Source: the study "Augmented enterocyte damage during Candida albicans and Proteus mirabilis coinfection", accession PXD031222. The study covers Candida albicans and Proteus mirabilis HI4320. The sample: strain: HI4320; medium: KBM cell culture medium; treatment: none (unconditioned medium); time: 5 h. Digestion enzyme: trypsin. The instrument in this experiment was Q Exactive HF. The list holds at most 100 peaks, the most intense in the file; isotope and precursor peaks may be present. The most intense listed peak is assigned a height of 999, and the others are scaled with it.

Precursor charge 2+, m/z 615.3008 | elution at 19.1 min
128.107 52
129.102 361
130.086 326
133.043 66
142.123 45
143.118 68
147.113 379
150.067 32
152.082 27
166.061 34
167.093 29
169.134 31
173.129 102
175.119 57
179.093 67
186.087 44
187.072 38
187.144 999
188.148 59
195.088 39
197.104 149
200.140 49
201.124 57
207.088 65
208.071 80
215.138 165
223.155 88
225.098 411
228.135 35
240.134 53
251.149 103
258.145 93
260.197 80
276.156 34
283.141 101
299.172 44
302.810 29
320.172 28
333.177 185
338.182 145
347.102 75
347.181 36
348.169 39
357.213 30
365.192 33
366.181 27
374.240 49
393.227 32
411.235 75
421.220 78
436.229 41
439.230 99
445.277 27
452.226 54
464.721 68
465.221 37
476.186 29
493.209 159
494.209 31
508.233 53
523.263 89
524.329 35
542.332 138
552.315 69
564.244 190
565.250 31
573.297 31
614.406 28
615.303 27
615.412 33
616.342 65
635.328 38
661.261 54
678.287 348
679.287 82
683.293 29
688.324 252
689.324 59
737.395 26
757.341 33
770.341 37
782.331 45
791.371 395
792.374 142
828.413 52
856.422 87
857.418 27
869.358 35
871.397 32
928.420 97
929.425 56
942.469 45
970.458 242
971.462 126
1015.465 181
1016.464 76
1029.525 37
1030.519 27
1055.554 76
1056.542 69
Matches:
1. TLSHLNAC(+57.02)GEK 0.99
Mods: carbamidomethylation on C8 | Chemical formula: C50H84N16O18S | Theoretical neutral mass: 1228.5870 Da | Precursor error: +0.0 ppm | Matched intensity: 70% | Bond coverage: 9 of 10 | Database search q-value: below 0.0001 | Source protein: Phosphoribosylformylglycinamidine cyclo-ligase (purM, B4EY89) | Position in protein: 316-326 | Stretches of unproven order: T1-L2
Peak annotations:
129.102,y(1)-H2O
130.086,y(1)-NH3
133.043,Imm-C(cam)
147.113,y(1)
173.129,internal LS-CO
186.087,internal NA
187.072,internal GE
187.144,a(2)
188.148,a(2) isotope
197.104,internal SH-CO
200.140,internal LN-CO
201.124,internal LS
207.088,internal SH-H2O
215.138,b(2)
223.155,internal HL-CO
225.098,internal SH
228.135,internal LN
251.149,internal HL
258.145,y(2)-H2O
276.156,y(2)
299.172,internal LNA
320.172,internal LSH-H2O
333.177,y(3)
338.182,internal LSH
347.102,internal C(+57.02)GE
365.192,internal HLN
411.235,a(4)
421.220,b(4)-H2O
436.229,internal HLNA
439.230,b(4)
452.226,internal SHLN
464.721,y(8)++
465.221,y(8)++ isotope
476.186,y(4)-NH3
493.209,y(4)
494.209,y(4) isotope
508.233,y(9)++
552.315,b(5)
564.244,y(5)
565.250,y(5) isotope
615.303,p++
661.261,y(6)-NH3
678.287,y(6)
679.287,y(6) isotope
737.395,b(7)
791.371,y(7)
792.374,y(7) isotope
928.420,y(8)
929.425,y(8) isotope
1015.465,y(9)
1016.464,y(9) isotope